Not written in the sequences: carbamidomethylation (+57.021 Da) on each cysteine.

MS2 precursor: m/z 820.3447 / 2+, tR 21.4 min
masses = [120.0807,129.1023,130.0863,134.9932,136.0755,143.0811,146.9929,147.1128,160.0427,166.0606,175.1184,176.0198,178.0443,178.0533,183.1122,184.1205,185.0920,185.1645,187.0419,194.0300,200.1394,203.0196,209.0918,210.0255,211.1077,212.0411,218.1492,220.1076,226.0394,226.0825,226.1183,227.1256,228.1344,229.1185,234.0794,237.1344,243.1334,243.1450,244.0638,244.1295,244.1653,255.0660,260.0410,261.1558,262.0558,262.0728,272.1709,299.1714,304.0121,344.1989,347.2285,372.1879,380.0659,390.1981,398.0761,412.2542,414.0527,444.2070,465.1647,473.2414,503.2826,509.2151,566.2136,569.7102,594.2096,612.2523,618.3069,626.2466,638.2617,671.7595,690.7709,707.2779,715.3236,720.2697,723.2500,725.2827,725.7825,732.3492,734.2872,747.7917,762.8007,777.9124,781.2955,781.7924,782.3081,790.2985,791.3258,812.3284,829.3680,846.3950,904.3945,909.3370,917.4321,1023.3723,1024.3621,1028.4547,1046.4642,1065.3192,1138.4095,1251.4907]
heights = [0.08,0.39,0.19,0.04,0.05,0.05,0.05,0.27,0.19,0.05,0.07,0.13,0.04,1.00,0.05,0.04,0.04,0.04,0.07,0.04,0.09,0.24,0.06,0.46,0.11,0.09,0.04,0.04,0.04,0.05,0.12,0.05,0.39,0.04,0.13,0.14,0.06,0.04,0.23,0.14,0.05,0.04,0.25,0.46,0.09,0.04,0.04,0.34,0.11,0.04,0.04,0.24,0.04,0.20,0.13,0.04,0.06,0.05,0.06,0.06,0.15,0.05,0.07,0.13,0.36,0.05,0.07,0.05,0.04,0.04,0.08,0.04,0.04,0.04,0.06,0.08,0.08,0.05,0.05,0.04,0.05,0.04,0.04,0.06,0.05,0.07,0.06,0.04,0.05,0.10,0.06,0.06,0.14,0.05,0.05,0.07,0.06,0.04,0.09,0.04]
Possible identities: {"VQALEEANNDLENK with an iron(III) ion in place of three protons (+52.911 Da); the site is not settled": "90%"}
Neutral mass: 1638.675 Da
Labelled peaks: 261.16 y2 | 129.10 y1-H2O | 228.13 b2 | 594.21 b5 | 299.17 b3 | 147.11 y1 | 372.19 y3-H2O | 390.20 y3 | 130.09 y1-NH3 | 503.28 y4 | 917.43 y8 | 244.13 y2-NH3 | 211.11 b2-NH3 | 846.40 y7 | 200.14 a2 | 566.21 a5 | 618.31 y5 | 1028.45 y9-H2O | 723.25 b6 | 732.35 y6 | 829.37 y7-NH3 | 412.25 b4 | 715.32 y6-NH3 | 243.15 y2-H2O

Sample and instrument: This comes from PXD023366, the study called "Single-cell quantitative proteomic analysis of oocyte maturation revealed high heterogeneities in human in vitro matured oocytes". The sample is from Homo sapiens. Sample details: material: oocyte (single cell); time: metaphase II; treatment: in vivo maturation. Digestion protease: trypsin. Recorded with HCD fragmentation (instrument: Q Exactive HF).